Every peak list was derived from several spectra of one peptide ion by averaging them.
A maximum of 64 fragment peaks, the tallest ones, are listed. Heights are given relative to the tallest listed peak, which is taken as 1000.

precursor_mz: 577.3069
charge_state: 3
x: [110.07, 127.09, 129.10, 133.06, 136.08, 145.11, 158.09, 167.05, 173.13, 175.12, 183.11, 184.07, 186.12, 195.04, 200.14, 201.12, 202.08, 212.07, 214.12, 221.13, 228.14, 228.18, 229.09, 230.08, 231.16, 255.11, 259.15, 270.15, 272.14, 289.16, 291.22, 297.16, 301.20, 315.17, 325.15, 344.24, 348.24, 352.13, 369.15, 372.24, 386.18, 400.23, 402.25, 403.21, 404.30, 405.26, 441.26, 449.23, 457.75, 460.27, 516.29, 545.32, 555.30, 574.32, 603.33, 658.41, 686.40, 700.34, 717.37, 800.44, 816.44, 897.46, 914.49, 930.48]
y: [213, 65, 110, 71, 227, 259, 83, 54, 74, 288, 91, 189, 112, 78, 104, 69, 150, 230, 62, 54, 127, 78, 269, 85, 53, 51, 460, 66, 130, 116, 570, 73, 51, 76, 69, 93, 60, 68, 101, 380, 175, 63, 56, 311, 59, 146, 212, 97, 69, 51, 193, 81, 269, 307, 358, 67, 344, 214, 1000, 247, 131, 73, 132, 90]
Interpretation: [iTRAQ4plex]-NISNINNVNSINNR [99%]
Chemical formula: C67[13C]3H120N25[15N]O25; Monoisotopic mass: 1728.8989 Da; Share of listed intensity explained: 69%; Residues the ladder does not order: S3-I5
Assignments: whole tag at 145.11, y1-NH3 at 158.09, internal-IS-CO at 173.13, y1 at 175.12, internal-IS-H2O at 183.11, internal-SN-H2O at 184.07, internal-NV-CO at 186.12, internal-NI-CO at 200.14, internal-IS at 201.12, internal-SN at 202.08, internal-NV at 214.12, internal-NI at 228.14, internal-NN at 229.09, a1 at 231.16, b1 at 259.15, y2-NH3 at 272.14, y2 at 289.16, internal-ISN-H2O at 297.16, internal-ISN at 315.17, a2 at 344.24, b2 at 372.24, y3-NH3 at 386.18, y3 at 403.21, b3-H2O at 441.26, y4 at 516.29, b4-H2O at 555.30, y5 at 603.33, a5 at 658.41, b5 at 686.40, y6-NH3 at 700.34, y6 at 717.37, b6 at 800.44, y7 at 816.44, b7-NH3 at 897.46, b7 at 914.49, y8 at 930.48

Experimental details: Sample species: Plasmodium falciparum. Peptide fragmentation: HCD.